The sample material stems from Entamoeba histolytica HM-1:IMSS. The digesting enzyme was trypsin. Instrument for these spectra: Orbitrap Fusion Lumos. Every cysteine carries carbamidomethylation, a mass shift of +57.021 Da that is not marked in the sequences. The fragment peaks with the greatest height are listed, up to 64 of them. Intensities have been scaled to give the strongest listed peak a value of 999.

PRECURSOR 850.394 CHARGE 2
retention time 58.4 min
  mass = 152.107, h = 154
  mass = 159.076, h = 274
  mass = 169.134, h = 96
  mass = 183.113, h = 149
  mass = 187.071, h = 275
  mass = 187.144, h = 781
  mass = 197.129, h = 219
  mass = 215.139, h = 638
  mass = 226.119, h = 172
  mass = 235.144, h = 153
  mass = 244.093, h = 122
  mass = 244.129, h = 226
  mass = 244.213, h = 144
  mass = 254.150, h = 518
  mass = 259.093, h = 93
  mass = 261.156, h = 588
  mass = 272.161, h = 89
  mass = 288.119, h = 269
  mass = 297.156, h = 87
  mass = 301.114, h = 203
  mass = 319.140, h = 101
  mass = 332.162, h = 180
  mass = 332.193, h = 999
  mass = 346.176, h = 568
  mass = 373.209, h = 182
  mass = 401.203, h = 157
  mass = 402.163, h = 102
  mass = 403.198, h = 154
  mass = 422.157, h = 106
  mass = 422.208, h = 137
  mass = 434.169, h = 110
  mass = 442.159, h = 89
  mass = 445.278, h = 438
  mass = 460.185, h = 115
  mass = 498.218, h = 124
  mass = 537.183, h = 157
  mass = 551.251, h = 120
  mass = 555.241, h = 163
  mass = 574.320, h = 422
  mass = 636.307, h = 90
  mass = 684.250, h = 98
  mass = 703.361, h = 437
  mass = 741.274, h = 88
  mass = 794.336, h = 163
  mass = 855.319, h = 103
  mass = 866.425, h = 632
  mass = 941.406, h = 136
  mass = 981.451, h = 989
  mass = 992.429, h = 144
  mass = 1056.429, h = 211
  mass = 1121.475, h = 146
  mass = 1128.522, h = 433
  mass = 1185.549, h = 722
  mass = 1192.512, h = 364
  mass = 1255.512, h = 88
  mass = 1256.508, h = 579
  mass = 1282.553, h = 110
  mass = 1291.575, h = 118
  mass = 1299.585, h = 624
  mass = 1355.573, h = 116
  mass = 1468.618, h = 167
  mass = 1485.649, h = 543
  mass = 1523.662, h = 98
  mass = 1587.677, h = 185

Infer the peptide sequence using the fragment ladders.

Precursor record: m/z 850.394 | charge 2+ | neutral mass 1698.773 Da.

Reading the y ions from the C-terminus, with water plus a proton (19.018) as the start:
y2 261.156: +242.138 = perhaps E + L/I, or K + N (order unknown)
y3 332.193: +71.037 = A
y4 445.278: +113.085 = L/I
y5 574.320: +129.042 = E
y6 703.361: +129.041 = E
y7 866.425: +163.064 = Y
y8 981.451: +115.026 = D
y9 1128.522: +147.071 = F
y10 1185.549: +57.027 = G
y11 1299.585: +114.036 = N
y? 1485.649: +186.064 = perhaps W, or A + D, or E + G (order unknown)
From the last y ion to the intact peptide (MH+): 214.13 = perhaps L/I + T (order unknown)

b fragments, read from the N-terminus, starting with one proton (1.007):
b2 215.139: +214.132 = perhaps L/I + T (order unknown)
b3 272.161: +57.022 = G
b4 401.203: +129.042 = E
b? 1255.512: +854.309 = a stretch that the mass alone does not identify

Reading, N- to C-terminus: <gap 214.132>GENGFDYEELA<gap 242.138> (unresolved stretches are given as masses). Leu and Ile weigh the same, so both are written L.

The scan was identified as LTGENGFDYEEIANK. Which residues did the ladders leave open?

Gap 214.132 -> LT (214.132)
Gap 242.138 -> NK (242.138)
The peptide's calculated mass is 1698.774 Da.

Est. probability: 99%
Fragment ions: y2 = 261.156, y3 = 332.193, y4 = 445.278, y5 = 574.320, y6 = 703.361, y7 = 866.425, y8 = 981.451, y9 = 1128.522, y10 = 1185.549, y11 = 1299.585, y13 = 1485.649, b2 = 215.139, b3 = 272.161, b4 = 401.203, b11 = 1255.512, y2-NH3 = 244.129, y11-NH3 = 1282.553, y13-NH3 = 1468.618, b2-H2O = 197.129, b3-H2O = 254.150, b5-NH3 = 498.218, b6-NH3 = 555.241, a2 = 187.144, a4 = 373.209, TG internal = 159.076, GE internal = 187.071, EN internal = 244.093, EE internal = 259.093, TGE internal = 288.119, GEN internal = 301.114, NGF internal = 319.140, TGEN internal = 402.163, YEE internal = 422.157, NGFD internal = 434.169, DYEE internal = 537.183